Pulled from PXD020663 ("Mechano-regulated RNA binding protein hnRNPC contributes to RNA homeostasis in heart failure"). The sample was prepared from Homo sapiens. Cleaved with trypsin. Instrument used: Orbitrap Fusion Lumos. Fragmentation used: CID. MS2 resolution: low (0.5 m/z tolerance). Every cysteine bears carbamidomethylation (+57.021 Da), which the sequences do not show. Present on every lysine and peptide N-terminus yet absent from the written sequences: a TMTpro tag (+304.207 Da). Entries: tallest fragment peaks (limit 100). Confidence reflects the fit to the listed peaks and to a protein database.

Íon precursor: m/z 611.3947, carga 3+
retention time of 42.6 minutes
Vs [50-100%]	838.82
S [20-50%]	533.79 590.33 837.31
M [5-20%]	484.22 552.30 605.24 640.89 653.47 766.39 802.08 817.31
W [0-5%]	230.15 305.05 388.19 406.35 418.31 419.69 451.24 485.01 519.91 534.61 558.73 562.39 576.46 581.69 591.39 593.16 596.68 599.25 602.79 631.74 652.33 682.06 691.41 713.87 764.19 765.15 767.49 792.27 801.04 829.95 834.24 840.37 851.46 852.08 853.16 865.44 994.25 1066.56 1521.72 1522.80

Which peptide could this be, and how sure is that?
TKEVITTK
Estimated probability: 0.99

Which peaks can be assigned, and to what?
{"b2^2": 419.69, "y1": 451.24, "b3^2": 484.22, "b4^2": 533.79, "y2": 552.30, "b5^2": 590.33, "b6^2": 640.89, "y3": 653.47, "b7^2": 691.41, "y7^2": 713.87, "y4": 766.39, "y4 M+1": 767.49, "b2": 838.82, "y5": 865.44, "b4": 1066.56}